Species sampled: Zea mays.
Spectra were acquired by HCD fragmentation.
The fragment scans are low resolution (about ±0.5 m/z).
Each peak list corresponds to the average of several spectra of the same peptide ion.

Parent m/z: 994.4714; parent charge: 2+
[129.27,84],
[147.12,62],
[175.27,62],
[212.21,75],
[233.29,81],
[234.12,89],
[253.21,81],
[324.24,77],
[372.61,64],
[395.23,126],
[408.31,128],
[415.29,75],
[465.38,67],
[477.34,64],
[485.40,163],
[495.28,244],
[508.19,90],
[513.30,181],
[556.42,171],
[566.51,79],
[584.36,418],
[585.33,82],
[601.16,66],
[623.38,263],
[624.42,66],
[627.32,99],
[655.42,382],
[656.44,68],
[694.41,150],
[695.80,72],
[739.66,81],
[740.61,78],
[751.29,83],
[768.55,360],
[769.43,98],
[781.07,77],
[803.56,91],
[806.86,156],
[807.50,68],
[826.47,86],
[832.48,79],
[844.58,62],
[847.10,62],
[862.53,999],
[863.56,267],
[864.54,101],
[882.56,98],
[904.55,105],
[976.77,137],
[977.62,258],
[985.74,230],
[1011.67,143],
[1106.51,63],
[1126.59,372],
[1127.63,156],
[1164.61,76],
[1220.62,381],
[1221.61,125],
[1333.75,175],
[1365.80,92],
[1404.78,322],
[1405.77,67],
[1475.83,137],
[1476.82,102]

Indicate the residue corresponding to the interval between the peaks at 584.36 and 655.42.
Observed difference: 71.06. Matching residue: alanine (A). Residue mass: 71.04.

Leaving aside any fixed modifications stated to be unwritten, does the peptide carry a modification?
No modification to report.

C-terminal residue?
Lysine, K.

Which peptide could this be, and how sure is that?
FLDHAAINEDPAAGASSSSK [0.99]

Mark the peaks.
129.27 = y1-18; 147.12 = y1; 233.29 = a2; 234.12 = y2; 408.31 = y4; 477.34 = y5-18; 485.40 = a4; 495.28 = y5 or b4-18; 513.30 = b4; 556.42 = a5; 584.36 = b5; 585.33 = b5 13C; 623.38 = y7; 624.42 = y7 13C; 627.32 = a6; 655.42 = b6; 656.44 = b6 13C; 694.41 = y8; 768.55 = b7; 769.43 = b7 13C; 844.58 = y10-18; 862.53 = y10; 863.56 = y10 13C; 882.56 = b8; 977.62 = y11; 985.74 = precursor-18^2; 1011.67 = b9; 1106.51 = y12; 1126.59 = b10; 1127.63 = b10 13C; 1220.62 = y13; 1221.61 = y13 13C; 1333.75 = y14; 1365.80 = b13; 1404.78 = y15; 1475.83 = y16

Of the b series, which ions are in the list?
b4, b5, b6, b7, b8, b9, b10 and b13.

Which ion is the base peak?
m/z 862.53: y10, the last 10 residues (PAAGASSSSK), charge 1+.

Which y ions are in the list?
y1, y2, y4, y7, y8, y10, y11, y12, y13, y14, y15 and y16.

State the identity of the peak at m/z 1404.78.
Ion y15 is the peak at m/z 1404.78: the last 15 residues (AINEDPAAGASSSSK), charge 1+.